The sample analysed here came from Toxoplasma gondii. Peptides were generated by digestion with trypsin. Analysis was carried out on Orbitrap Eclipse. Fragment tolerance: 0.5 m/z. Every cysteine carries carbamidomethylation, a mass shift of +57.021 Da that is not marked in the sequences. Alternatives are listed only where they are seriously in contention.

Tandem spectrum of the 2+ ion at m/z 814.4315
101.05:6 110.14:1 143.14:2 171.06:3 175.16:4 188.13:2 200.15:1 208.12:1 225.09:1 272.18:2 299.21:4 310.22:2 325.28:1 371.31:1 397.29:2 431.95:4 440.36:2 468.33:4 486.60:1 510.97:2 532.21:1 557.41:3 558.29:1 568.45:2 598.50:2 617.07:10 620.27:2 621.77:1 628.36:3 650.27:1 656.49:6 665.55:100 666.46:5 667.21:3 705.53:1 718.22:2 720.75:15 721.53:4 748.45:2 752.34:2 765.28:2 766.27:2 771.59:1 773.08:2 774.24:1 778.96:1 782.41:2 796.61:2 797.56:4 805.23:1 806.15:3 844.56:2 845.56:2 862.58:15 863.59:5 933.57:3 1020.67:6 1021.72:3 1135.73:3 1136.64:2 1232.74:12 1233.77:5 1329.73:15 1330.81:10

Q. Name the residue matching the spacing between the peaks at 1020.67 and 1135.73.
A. Gap of 115.06 observed, consistent with residue mass 115.03 for aspartate (D).

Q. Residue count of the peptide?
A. 16 residues in total.

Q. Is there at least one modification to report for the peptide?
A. None.

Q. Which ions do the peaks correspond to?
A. 175.16 = y1; 272.18 = y2; 557.41 = y5; 628.36 = y6; 862.58 = y8; 431.95 = y8^2+; 933.57 = y9; 1020.67 = y10; 510.97 = y10^2+; 1135.73 = y11; 1232.74 = y12; 617.07 = y12^2+; 1329.73 = y13; 665.55 = y13^2+; 171.06 = b2; 299.21 = b3; 468.33 = y4-H2O; 844.56 = y8-H2O; 656.49 = y13-H2O^2+; 720.75 = y14-H2O^2+; 143.14 = a2; 110.14 = immonium H; 558.29 = y5 isotope; 1021.72 = y10 isotope; 1136.64 = y11 isotope; 1233.77 = y12 isotope; 1330.81 = y13 isotope

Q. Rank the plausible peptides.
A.
- VAQPPDSAPHAATLPR | confident